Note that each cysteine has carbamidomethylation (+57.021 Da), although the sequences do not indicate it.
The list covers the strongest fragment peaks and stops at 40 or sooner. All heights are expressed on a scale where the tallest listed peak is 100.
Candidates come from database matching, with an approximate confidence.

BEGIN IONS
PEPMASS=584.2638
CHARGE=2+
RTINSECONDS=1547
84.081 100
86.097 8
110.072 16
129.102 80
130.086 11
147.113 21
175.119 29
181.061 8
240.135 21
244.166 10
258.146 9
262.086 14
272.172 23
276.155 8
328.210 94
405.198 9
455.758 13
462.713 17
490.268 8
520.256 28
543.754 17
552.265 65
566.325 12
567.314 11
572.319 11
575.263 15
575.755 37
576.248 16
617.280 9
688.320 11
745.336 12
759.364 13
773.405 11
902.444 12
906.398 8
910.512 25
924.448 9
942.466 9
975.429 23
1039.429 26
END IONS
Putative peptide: KGDEDSLM[Oxidation]EK
Est. probability: 0.90
Competing matches: nothing close
PTMs: oxidation on M8
Precursor error: +0.5 ppm
Share of listed intensity explained: 47%
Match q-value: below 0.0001
From protein: Dynamin-binding protein (DNMBP, Q6XZF7)
Position in protein: 979-988
Residues the ladder does not order: G2-L7
Peak annotations: 84.081 [immonium K-NH3] | 86.097 [immonium L/I] | 129.102 [y1-H2O+] | 130.086 [y1-NH3+] | 147.113 [y1+] | 258.146 [y2-H2O+] | 276.155 [y2+] | 552.265 [precursor-CH4SO++] | 575.263 [precursor-H2O++] | 575.755 [precursor-NH3++] | 745.336 [b7+] | 975.429 [y9-CH4SO+] | 1039.429 [y9+]

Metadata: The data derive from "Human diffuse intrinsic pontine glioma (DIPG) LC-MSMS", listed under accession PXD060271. Source species: Homo sapiens. The protein sample was treated with trypsin for digestion. MS/MS on Q Exactive HF, fragmentation by HCD.